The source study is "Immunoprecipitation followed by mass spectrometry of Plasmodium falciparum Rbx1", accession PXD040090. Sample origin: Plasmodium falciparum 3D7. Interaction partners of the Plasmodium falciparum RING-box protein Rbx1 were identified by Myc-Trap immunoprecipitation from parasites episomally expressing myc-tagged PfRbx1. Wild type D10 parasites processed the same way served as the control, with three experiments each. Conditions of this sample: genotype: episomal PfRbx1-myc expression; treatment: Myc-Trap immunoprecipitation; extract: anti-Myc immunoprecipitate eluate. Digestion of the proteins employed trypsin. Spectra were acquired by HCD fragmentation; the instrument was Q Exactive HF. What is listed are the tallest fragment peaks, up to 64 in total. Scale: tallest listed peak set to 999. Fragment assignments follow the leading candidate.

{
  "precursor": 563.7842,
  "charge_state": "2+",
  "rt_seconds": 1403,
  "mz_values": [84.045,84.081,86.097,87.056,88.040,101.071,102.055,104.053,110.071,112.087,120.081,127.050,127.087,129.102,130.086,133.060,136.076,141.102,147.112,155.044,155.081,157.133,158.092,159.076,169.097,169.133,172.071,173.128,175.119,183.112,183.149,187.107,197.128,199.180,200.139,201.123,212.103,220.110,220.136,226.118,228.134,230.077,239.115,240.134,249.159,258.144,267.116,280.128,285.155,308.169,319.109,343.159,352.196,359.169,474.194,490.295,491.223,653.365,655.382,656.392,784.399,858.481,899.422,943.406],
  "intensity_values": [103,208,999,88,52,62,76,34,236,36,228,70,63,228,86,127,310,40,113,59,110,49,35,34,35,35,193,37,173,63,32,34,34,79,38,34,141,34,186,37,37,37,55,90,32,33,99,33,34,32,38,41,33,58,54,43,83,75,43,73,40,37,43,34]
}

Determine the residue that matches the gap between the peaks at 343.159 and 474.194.
Between the peaks lies a gap of 131.035, matching methionine (M), for which the residue mass is 131.040.

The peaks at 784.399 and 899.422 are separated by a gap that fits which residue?
gap=115.023; residue=aspartate (D); residue mass=115.027

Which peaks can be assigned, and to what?
175.119 (y1) | 490.295 (y4) | 653.365 (y5) | 784.399 (y6) | 899.422 (y7) | 228.134 (b2) | 343.159 (b3) | 474.194 (b4) | 158.092 (y1-NH3) | 200.139 (a2) | 86.097 (imm L/I) | 87.056 (imm N) | 88.040 (imm D) | 104.053 (imm M) | 112.087 (imm R-NH3) | 136.076 (imm Y)

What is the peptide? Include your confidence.
LNDMYITTR [confident, 99%]

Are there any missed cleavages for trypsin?
Zero.

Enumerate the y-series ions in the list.
y1, y4, y5, y6 and y7.

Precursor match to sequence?
Expected m/z 563.7817; deviation +4.4 ppm.

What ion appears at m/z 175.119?
Identity of m/z 175.119: y1 - the last residue (R), charge 1+.